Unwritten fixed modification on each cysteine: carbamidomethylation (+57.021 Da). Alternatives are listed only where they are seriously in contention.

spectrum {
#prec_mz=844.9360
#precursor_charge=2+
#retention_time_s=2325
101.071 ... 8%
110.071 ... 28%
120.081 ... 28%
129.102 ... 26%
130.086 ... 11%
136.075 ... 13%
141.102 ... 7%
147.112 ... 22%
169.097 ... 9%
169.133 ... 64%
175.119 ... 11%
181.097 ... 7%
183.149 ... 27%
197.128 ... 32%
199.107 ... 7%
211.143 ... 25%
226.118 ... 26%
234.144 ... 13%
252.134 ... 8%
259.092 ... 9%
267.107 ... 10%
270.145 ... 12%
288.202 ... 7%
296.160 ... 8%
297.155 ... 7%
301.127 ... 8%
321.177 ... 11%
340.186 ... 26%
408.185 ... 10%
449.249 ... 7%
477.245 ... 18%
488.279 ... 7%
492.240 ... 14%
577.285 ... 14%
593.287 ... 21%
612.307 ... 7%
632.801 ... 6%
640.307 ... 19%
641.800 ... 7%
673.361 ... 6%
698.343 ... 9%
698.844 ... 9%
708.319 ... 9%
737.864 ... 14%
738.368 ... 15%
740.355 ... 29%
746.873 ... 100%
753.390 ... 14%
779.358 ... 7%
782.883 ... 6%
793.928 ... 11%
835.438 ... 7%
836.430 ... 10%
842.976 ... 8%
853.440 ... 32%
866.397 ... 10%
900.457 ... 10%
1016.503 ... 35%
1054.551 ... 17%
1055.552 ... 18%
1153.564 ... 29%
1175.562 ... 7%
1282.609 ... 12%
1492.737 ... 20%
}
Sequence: PVPLEHYLFTGNSSK - 99%
Modifications: none | Chemical formula: C78H117N19O23 | Monoisotopic mass: 1687.8570 Da | Mass error: +0.3 ppm | Backbone bonds with an ion: 12 of 14 | Protein: Superkiller complex protein 2 (SKIC2, Q15477) | Location: 484-498 | Organism: Homo sapiens
Identified fragments: y1+ = 147.112, y2+ = 234.144, y3+ = 321.177, y5+ = 492.240, y6+ = 593.287, y7+ = 740.355, y8+ = 853.440, y9+ = 1016.503, y10+ = 1153.564, y10++ = 577.285, y11+ = 1282.609, y11++ = 641.800, y12++ = 698.343, y13+ = 1492.737, y13++ = 746.873, b2+ = 197.128, b6+ = 673.361, b7+ = 836.430, y1-H2O+ = 129.102, y1-NH3+ = 130.086, y11-H2O++ = 632.801, y13-H2O++ = 737.864, a2+ = 169.133, internal PL-CO = 183.149, internal PL = 211.143, internal EH = 267.107, internal HY = 301.127, internal PLE = 340.186, internal PLEH = 477.245, internal PLEHY = 640.307, internal PLEHYL = 753.390, imm. H = 110.071, imm. F = 120.081, imm. Y = 136.075, y12++ 13C = 698.844, y13-H2O++ 13C = 738.368

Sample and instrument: Biological source: Homo sapiens. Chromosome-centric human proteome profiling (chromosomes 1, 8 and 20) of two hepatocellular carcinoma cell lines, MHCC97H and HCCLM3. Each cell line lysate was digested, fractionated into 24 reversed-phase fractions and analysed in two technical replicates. The sample: run type: fraction series; strain: HCCLM3; material: cells; health: hepatocellular carcinoma; method: Q Exactive, data-dependent LC-MS/MS. Fragmentation = HCD.